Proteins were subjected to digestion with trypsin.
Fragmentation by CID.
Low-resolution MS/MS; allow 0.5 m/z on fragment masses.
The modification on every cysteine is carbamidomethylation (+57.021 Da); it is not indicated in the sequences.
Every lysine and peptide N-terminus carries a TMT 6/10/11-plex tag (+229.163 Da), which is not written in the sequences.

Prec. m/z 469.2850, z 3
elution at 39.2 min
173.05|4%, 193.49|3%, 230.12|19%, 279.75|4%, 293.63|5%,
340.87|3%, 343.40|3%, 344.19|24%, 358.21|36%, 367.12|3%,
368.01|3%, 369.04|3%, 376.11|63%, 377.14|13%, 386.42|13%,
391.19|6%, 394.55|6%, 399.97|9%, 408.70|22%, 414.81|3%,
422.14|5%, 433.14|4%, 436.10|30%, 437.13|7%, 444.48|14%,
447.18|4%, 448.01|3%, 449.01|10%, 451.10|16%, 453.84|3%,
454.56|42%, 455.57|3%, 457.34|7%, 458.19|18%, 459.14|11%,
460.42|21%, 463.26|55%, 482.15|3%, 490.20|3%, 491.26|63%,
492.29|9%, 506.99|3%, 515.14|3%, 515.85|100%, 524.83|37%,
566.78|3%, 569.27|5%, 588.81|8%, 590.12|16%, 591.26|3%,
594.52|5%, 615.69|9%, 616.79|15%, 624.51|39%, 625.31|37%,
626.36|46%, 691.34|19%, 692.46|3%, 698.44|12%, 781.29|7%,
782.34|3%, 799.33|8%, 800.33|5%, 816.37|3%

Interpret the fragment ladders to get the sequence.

The precursor at m/z 469.2850, charge 3+, has a neutral mass of 1404.833 Da.

y series, C-terminal residue first, counted from water plus a proton (19.018):
y1 376.11: +357.09 = K(+229.16)
y2 491.26: +115.15 = D
y3 590.12: +98.86 = V
y4 691.34: +101.22 = T
From the last y ion up to MH+: 714.50 = perhaps K(+229.16) + Q, after taking off the terminal +229.16 (order unknown)

b series, N-terminal residue first, counted from a proton (1.007):
b1 386.42: +385.41 = R with the terminal +229.16
b 816.37: +429.95 = a gap of unknown composition
Delta mass, final b ion to full peptide (MH+ minus water): 571.46 = a gap of unknown composition

Across the two ladders, b 386.42 to the complement of y 691.34: 329.09 = a gap of unknown composition

Combined: R[gap 329.09]TVDK. These steps give only the mass of each gap.

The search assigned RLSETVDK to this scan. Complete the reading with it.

- LSE: calculated 329.159, observed 329.09
Whole peptide: calculated 1404.834 Da, measured 1404.833.

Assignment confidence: secure
Assignments: y1 376.11 | y1 isotope 377.14 | b1 386.42 | b5^2 408.70 | y6^2 454.56 | b6^2 458.19 | parent-18^3 463.26 | y2 491.26 | y2 isotope 492.29 | b7^2 515.85 | b3-17 569.27 | y3 590.12 | y3 isotope 591.26 | y4 691.34 | y4 isotope 692.46 | b5 816.37